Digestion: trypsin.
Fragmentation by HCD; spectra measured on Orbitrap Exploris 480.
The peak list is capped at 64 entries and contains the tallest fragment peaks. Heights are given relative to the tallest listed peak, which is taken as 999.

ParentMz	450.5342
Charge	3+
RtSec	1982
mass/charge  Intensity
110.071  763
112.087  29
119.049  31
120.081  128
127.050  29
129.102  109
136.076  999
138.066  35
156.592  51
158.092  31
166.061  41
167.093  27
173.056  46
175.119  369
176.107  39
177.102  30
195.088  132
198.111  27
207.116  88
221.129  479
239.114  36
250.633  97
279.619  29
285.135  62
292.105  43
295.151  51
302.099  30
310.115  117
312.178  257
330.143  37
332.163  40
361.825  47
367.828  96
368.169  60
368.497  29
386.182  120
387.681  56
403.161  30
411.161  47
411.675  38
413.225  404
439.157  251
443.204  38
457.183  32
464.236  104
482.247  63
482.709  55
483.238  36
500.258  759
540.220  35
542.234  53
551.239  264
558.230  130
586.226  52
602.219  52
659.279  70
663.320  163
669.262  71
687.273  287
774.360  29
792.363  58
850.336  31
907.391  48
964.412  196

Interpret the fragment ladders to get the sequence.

Converting the precursor at m/z 450.5342 (3+) to neutral mass gives 1348.581 Da.

Stepping through the y ions from the C-terminus, beginning from water plus a proton (19.018):
y1 175.119: +156.101 = R
y2 312.178: +137.059 = H
y3 413.225: +101.047 = T
y4 500.258: +87.033 = S
y5 663.320: +163.062 = Y
y6 792.363: +129.043 = E
y7 907.391: +115.028 = D
y8 964.412: +57.021 = G
Last y ion to whole peptide (MH+): 385.18 = a gap that this step does not resolve

We read the b series from the N-terminus, starting from a proton (1.007):
b? 386.182: +385.175 = a gap that this step does not resolve
b? 443.204: +57.022 = G
b? 558.230: +115.026 = D
b? 687.273: +129.043 = E
b? 850.336: +163.063 = Y

Combined: [gap 385.175]GDEYSTHR. These steps give only the mass of each gap.

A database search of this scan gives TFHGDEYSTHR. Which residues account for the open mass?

385.175: TFH, 385.175 by calculation
Whole peptide: calculated 1348.580 Da, measured 1348.581.

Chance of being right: 0.99
Explained peaks: 110.07 [imm(H)], 112.09 [imm(R-NH3)], 120.08 [imm(F)], 136.08 [imm(Y)], 156.59 [y2²⁺], 158.09 [y1-NH3], 167.09 [internal HG-CO], 173.06 [internal GD], 175.12 [y1], 195.09 [internal HG], 198.11 [y3-H2O²⁺], 207.12 [y3²⁺], 221.13 [a2], 239.11 [internal TH], 250.63 [y4²⁺], 279.62 [b5²⁺], 285.14 [internal FH], 295.15 [y2-NH3], 302.10 [internal GDE], 310.12 [internal HGD], 312.18 [y2], 332.16 [y5²⁺], 367.83 [y9³⁺], 368.17 [b3-H2O], 386.18 [b3], 387.68 [y6-H2O²⁺], 413.23 [y3], 439.16 [internal HGDE], 443.20 [b4], 457.18 [internal FHGD], 482.25 [y4-H2O], 482.71 [y8²⁺], 500.26 [y4], 540.22 [b5-H2O], 542.23 [y9-H2O²⁺], 551.24 [y9²⁺], 558.23 [b5], 659.28 [a6], 663.32 [y5], 669.26 [b6-H2O], 687.27 [b6], 774.36 [y6-H2O], 792.36 [y6], 850.34 [b7], 907.39 [y7], 964.41 [y8]